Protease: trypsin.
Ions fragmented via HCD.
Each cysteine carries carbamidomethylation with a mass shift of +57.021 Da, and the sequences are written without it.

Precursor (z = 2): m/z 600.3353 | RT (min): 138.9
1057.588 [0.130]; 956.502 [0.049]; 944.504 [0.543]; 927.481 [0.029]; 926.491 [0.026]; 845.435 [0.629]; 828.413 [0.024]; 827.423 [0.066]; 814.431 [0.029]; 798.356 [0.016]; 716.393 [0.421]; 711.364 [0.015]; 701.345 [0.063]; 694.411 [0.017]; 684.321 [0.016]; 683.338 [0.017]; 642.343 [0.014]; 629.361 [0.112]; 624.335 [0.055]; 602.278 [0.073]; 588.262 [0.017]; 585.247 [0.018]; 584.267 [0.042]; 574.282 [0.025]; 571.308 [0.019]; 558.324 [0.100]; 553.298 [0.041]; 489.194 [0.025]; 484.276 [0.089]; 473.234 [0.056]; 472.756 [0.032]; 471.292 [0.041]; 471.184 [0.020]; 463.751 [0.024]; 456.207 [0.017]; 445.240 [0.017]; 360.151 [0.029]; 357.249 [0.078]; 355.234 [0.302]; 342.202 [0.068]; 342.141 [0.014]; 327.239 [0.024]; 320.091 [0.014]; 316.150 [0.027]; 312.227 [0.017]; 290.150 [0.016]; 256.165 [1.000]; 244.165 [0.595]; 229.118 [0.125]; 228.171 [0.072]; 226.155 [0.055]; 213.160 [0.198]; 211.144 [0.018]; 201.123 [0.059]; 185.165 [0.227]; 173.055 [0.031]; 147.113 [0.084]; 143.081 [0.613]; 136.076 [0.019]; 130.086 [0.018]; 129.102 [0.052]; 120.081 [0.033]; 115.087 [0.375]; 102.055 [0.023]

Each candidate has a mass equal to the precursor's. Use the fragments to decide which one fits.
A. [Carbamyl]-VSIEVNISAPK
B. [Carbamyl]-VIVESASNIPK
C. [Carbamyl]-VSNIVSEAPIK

Candidate B, [Carbamyl]-VIVESASNIPK.

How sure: confident
Ions assigned: 147.113 is y1; 244.165 is y2; 357.249 is y3; 471.292 is y4; 558.324 is y5; 629.361 is y6; 716.393 is y7; 845.435 is y8; 944.504 is y9; 472.756 is y9(2+); 1057.588 is y10; 143.081 is b1; 256.165 is b2; 355.234 is b3; 484.276 is b4; 571.308 is b5; 642.343 is b6; 956.502 is b9; 129.102 is y1-18; 130.086 is y1-17; 226.155 is y2-18; 827.423 is y8-18; 828.413 is y8-17; 926.491 is y9-18; 927.481 is y9-17; 463.751 is y9-18(2+); 553.298 is b5-18; 624.335 is b6-18; 711.364 is b7-18; 115.087 is a1; 228.171 is a2; 327.239 is a3; 185.165 is int(IV-28); 201.123 is int(VE-28); 211.144 is int(IP); 213.160 is int(IV); 229.118 is int(VE); 316.150 is int(VES); 342.202 is int(IVE); 360.151 is int(SASN); 102.055 is imm(E)